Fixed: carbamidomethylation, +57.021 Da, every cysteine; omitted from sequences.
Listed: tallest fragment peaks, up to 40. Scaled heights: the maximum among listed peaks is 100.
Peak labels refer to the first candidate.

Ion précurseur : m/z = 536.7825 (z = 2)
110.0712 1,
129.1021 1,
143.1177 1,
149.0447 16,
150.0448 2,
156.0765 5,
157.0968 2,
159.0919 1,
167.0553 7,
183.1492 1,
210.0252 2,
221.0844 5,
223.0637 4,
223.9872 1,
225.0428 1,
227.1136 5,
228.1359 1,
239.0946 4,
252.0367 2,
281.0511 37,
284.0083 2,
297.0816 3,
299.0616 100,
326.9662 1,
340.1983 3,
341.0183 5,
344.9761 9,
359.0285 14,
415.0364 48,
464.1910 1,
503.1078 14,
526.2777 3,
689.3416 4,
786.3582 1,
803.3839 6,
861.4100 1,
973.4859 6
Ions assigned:
- y1 +H, 156.0765
- y2 +A, 227.1136
- y3 +L, 340.1983
- y4 +W, 526.2777
- y5 +Y, 689.3416
- y6 +N, 803.3839
- y8 +GI, 973.4859
- b2 +VG, 157.0968
- y6-NH3, 786.3582
- a2, 129.1021
- H immonium, 110.0712
- W immonium, 159.0919
What it could be: {"VGINYWLAH": "90%"}
Mods: none
Chemical formula: C52H73N13O12
Mass error: +0.3 ppm
Explained intensity: 12%
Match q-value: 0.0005
Protein: Alpha-lactalbumin (LALBA, P00711)
Protein positions: 118-126
Neutral mass: 1071.550 Da
Specificity: one end was not made by the enzyme
Order not fixed by the main ion series: none

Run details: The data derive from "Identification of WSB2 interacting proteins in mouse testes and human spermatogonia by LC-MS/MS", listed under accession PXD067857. Species in the dataset: Homo sapiens and Mus musculus. Conditions of this sample: material: spermatogonia cell line lysate; treatment: control IgG pull-down. Cleaved with trypsin. Instrument: Orbitrap Fusion Lumos. Processing: isotope clusters collapsed and converted to charge 1; other peaks left as measured.